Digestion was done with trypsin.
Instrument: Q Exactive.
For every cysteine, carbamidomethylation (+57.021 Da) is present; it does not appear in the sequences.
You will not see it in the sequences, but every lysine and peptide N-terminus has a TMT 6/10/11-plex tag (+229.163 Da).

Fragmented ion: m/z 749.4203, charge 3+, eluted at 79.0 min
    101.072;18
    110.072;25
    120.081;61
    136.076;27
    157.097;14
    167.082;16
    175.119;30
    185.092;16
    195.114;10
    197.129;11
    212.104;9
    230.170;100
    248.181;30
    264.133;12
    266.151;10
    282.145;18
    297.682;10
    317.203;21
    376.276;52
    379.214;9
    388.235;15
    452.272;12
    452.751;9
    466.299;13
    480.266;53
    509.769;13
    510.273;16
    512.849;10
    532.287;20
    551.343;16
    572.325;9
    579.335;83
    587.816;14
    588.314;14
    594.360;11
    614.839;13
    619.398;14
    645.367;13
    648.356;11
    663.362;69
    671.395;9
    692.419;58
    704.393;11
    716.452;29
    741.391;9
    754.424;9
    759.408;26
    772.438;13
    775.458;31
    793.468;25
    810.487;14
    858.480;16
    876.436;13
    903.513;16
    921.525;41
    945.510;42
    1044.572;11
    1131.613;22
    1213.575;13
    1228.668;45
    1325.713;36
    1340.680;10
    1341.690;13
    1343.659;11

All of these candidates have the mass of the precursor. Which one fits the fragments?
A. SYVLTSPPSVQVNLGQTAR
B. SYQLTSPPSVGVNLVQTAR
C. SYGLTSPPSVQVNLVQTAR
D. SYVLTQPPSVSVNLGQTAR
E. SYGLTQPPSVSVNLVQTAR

SYVLTQPPSVSVNLGQTAR (D).

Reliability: secure
Fragment assignments: whole tag 230.170, b3+ 579.335, y13++ 663.362, b4+ 692.419, b2+ 480.266, y12+ 1228.668, y9+ 945.510, b6+ 921.525, y13+ 1325.713, b5-H2O+ 775.458, y1+ 175.119, imm. Y 136.076, y7+ 759.408, b5+ 793.468, y11+ 1131.613, b1+ 317.203, y5+ 532.287, imm. Q 101.072, PPS internal 282.145, PS internal 185.092, b6-H2O+ 903.513, a3+ 551.343, PS-H2O internal 167.082, y8+ 858.480, PS-CO internal 157.097, y12++ 614.839, y6+ 645.367, a2+ 452.272, PPS-H2O internal 264.133, y10+ 1044.572, PP internal 195.114